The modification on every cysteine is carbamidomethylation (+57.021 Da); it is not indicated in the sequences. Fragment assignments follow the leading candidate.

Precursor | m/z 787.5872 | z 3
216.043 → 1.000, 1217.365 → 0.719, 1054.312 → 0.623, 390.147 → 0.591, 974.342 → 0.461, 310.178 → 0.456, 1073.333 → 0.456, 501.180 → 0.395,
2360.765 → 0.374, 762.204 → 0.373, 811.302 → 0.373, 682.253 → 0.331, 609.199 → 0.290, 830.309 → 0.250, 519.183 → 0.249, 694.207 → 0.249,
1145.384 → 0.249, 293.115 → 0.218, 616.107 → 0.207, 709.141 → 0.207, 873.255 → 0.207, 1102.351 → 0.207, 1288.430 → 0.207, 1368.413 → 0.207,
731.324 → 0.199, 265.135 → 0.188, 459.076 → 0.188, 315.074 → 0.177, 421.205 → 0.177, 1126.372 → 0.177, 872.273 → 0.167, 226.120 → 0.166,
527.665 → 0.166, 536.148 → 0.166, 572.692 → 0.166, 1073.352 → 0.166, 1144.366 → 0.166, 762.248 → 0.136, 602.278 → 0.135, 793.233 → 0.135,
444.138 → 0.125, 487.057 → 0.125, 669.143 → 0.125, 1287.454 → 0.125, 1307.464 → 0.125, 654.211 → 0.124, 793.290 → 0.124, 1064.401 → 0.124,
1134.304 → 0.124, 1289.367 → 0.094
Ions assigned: 390.147 = y2; 519.183 = y3; 682.253 = y4; 811.302 = y5; 974.342 = y6; 1217.365 = y7; 609.199 = y7 2+; 1288.430 = y8; 830.309 = b7; 1073.333 = b8; 1144.366 = b9; 572.692 = b9 2+; 694.207 = b10 2+; 501.180 = y3-H2O; 793.290 = y5-H2O; 1126.372 = b9-H2O; 2360.765 = precursor; 293.115 = int(YE); 315.074 = int(Y(ph)A); 216.043 = immonium Y(ph)
Call: ASNKY(ph)GEY(ph)AY(ph)YEYEY(ph)K, probability 0.35 / ASNKY(ph)GEY(ph)AYY(ph)EYEY(ph)K, probability 0.30 / AS(ph)NKYGEY(ph)AYY(ph)EYEY(ph)K, probability 0.05 / AS(ph)NKYGEY(ph)AY(ph)YEYEY(ph)K, probability 0.05
The peaks do not settle the modification site.

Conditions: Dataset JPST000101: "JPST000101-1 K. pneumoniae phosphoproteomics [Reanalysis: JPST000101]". The sample is from Klebsiella pneumoniae. Experimental condition: extract: phosphopeptide enrichment. The proteins underwent trypsin digestion. Instrument of acquisition: TripleTOF 5600.